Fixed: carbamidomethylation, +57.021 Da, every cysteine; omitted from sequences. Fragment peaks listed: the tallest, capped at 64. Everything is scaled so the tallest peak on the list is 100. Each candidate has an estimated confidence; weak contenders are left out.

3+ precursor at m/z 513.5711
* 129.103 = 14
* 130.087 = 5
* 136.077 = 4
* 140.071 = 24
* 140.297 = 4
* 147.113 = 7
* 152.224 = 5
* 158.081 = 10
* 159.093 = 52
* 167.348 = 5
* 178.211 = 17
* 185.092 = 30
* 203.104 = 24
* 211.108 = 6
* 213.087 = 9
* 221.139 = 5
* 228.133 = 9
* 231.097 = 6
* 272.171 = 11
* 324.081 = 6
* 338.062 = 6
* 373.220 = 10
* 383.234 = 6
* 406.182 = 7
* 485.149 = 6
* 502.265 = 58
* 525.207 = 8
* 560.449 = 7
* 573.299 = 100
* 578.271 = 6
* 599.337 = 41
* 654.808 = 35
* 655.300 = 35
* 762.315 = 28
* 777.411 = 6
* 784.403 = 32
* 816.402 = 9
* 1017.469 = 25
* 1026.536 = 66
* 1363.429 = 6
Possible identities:
1. ETPGHNSGWAETPR: 99%
Modified residues: none; Molecular formula: C65H95N21O23; Precursor error: +0.3 ppm; Share of listed intensity explained: 50%; Cleavages seen: 7 of 13; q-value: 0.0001; Order not fixed by the main ion series: E1-T2, P3-H5, N6-S7, G8-W9, P13-R14
Fragment ions: {"imm. W": 159.09, "a2": 203.10, "b2-18": 213.09, "b2": 231.10, "y2": 272.17, "y3": 373.22, "internal-PGHN": 406.18, "y4": 502.27, "y5": 573.30, "y12^2": 654.81, "b8-18": 762.32, "y7": 816.40, "y9": 1017.47}

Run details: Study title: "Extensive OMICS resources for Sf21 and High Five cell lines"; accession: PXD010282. Species in the dataset: Spodoptera frugiperda and Trichoplusia ni. Experimental condition: strain: High Five; material: cells; extract: tryptic peptides, high pH reversed-phase prefractionated; method: MaxQuant Andromeda peak list, HCD FTMS. Protease: trypsin. Note that fragments of known charge are reported as if singly charged.